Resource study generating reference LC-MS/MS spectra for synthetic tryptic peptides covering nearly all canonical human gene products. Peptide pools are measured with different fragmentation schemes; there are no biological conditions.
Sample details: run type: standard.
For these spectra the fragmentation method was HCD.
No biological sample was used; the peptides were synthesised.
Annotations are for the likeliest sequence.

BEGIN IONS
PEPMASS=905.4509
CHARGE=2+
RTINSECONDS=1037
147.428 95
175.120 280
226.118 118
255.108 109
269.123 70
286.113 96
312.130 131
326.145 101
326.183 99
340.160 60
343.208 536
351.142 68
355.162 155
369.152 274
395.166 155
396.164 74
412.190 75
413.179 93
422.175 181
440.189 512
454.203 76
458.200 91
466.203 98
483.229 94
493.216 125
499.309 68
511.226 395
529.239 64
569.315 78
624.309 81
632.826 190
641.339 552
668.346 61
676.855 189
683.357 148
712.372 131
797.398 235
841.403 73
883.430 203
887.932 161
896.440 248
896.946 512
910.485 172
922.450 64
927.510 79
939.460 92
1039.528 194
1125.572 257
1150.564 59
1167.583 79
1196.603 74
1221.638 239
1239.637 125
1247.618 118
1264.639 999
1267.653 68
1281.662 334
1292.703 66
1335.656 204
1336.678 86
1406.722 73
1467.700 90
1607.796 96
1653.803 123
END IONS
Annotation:
| m/z | ion |
|---|---|
| 175.120 | y1 +R |
| 343.208 | y3 +PA |
| 499.309 | y4 +R |
| 927.510 | y8 |
| 1281.662 | y11 +PQE |
| 641.339 | y11++ |
| 676.855 | y12++ +A |
| 712.372 | y13++ +A |
| 286.113 | b5 |
| 458.200 | b7 +TA |
| 529.239 | b8 +A |
| 1467.700 | b16 |
| 326.183 | y3-NH3 |
| 569.315 | y5-NH3 |
| 683.357 | y6-NH3 |
| 797.398 | y7-NH3 |
| 910.485 | y8-NH3 |
| 1039.528 | y9-NH3 |
| 1167.583 | y10-NH3 |
| 1264.639 | y11-NH3 |
| 632.826 | y11-NH3++ |
| 668.346 | y12-NH3++ |
| 1406.722 | y13-NH3 |
| 369.152 | b6-H2O |
| 440.189 | b7-H2O |
| 511.226 | b8-H2O |
| 896.440 | parent-H2O++ |
| 896.946 | parent-NH3++ |
| 226.118 | internal-PQ |
| 355.162 | internal-PQE |
Best candidate: GGGGGTAAPQELNNSRPAR
Assignment confidence: 0.90
Next best: none
Mods: none
Theoretical neutral mass: 1808.8878 Da
Mass error: -0.3 ppm
Stretches of unproven order: P9-E11, L12-S15, P17-A18